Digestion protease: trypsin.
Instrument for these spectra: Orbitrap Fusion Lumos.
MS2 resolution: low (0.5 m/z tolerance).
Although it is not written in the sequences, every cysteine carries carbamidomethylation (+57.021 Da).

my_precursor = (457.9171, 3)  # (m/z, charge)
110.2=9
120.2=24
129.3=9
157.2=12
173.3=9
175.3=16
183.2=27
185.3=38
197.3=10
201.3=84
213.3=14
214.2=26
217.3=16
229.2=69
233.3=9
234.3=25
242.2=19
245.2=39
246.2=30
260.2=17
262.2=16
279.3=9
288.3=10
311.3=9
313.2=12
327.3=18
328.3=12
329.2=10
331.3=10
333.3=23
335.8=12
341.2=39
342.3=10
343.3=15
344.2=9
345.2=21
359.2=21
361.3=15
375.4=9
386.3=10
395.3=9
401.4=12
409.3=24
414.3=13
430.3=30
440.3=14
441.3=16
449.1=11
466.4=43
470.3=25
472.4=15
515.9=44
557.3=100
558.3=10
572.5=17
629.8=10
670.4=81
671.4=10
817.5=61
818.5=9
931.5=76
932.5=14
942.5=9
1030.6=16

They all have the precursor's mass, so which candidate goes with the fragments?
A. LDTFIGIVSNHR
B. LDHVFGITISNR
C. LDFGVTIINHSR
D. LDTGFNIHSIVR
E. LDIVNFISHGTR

Candidate E. Match counts for b and y ions: 5 for A, 7 for B, 7 for C, 4 for D and 18 for E.

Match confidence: 0.99
Peak assignments: {"110.2": "H immonium", "120.2": "F immonium", "175.3": "y1", "201.3": "a2", "229.2": "b2", "279.3": "y5 2+", "333.3": "y3", "335.8": "y6 2+", "409.3": "y7 2+", "441.3": "b4", "466.4": "y8 2+", "470.3": "y4", "515.9": "y9 2+", "557.3": "y5", "558.3": "y5 isotope", "572.5": "y10 2+", "629.8": "y11 2+", "670.4": "y6", "671.4": "y6 isotope", "817.5": "y7", "818.5": "y7 isotope", "931.5": "y8", "932.5": "y8 isotope", "1030.6": "y9"}